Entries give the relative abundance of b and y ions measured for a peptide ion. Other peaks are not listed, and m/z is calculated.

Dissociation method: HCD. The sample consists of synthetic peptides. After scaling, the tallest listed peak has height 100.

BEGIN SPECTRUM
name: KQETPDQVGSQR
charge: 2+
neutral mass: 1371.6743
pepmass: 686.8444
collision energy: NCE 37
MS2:
175.119 [11] <y1>
257.161 [12] <b2>
303.178 [2] <y2>
386.203 [7] <b3>
390.210 [3] <y3>
443.723 [5] <y8(2+)>
447.231 [19] <y4>
487.251 [6] <b4>
494.246 [2] <y9(2+)>
546.299 [10] <y5>
674.358 [50] <y6>
699.331 [4] <b6>
789.385 [9] <y7>
827.389 [2] <b7>
886.438 [100] <y8>
926.458 [2] <b8>
987.485 [35] <y9>
1116.528 [59] <y10>
1244.587 [20] <y11>
END SPECTRUM

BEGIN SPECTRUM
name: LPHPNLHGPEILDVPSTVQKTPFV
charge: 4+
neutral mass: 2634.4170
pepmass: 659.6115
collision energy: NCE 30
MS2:
118.086 [10] <y1>
211.144 [2] <b2>
265.155 [4] <y2>
348.203 [9] <b3>
360.208 [2] <y6(2+)>
362.207 [19] <y3>
409.742 [5] <y7(2+)>
463.255 [7] <y4>
478.589 [2] <b13(3+)>
546.783 [10] <b10(2+)>
552.308 [15] <y10(2+)>
591.350 [11] <y5>
603.325 [25] <b11(2+)>
655.354 [1] <y18(3+)>
659.867 [12] <b12(2+)>
717.380 [100] <b13(2+)>
719.409 [21] <y6>
758.746 [4] <b21(3+)>
766.915 [60] <b14(2+)>
809.442 [5] <b7>
815.441 [2] <b15(2+)>
818.477 [6] <y7>
858.957 [2] <b16(2+)>
866.463 [1] <b8>
909.481 [2] <b17(2+)>
919.525 [3] <y8>
1006.557 [3] <y9>
1023.044 [1] <b19(2+)>
1103.609 [3] <y10>
1433.754 [1] <b13>
1532.822 [2] <b14>
END SPECTRUM

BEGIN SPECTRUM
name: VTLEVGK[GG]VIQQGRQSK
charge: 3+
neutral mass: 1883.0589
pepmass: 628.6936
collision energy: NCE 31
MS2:
147.113 [3] <y1>
201.123 [35] <b2>
234.145 [3] <y2>
314.207 [2] <b3>
362.203 [1] <y3>
443.250 [11] <b4>
472.767 [3] <y8(2+)>
518.305 [4] <y4>
522.301 [5] <y9(2+)>
542.318 [1] <b5>
575.326 [14] <y5>
599.340 [3] <b6>
643.370 [13] <y10(2+)>
671.881 [92] <y11(2+)>
703.385 [14] <y6>
721.415 [88] <y12(2+)>
785.937 [97] <y13(2+)>
831.443 [21] <y7>
841.478 [2] <b7>
842.479 [100] <y14(2+)>
893.003 [50] <y15(2+)>
944.527 [20] <y8>
1043.596 [14] <y9>
1285.734 [2] <y10>
1342.755 [3] <y11>
END SPECTRUM

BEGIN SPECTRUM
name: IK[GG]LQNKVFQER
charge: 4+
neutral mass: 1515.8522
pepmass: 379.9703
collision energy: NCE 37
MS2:
175.119 [51] <y1>
290.148 [2] <y4(2+)>
304.162 [38] <y2>
432.220 [62] <y3>
579.289 [100] <y4>
597.372 [4] <b4>
678.357 [27] <y5>
806.452 [2] <y6>
920.495 [3] <y7>
END SPECTRUM

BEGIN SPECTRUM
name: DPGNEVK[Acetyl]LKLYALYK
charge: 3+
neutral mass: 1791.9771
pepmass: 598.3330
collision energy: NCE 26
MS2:
147.113 [7] <y1>
213.087 [15] <b2>
270.108 [6] <b3>
310.176 [7] <y2>
384.151 [3] <b4>
449.773 [3] <y7(2+)>
494.297 [3] <y4>
506.315 [3] <y8(2+)>
513.194 [4] <b5>
591.368 [20] <y9(2+)>
612.262 [2] <b6>
640.902 [30] <y10(2+)>
657.361 [6] <y5>
685.869 [1] <b12(2+)>
705.424 [22] <y11(2+)>
762.445 [34] <y12(2+)>
770.445 [10] <y6>
790.956 [100] <y13(2+)>
839.482 [3] <y14(2+)>
895.452 [3] <b8>
898.540 [4] <y7>
1011.624 [3] <y8>
END SPECTRUM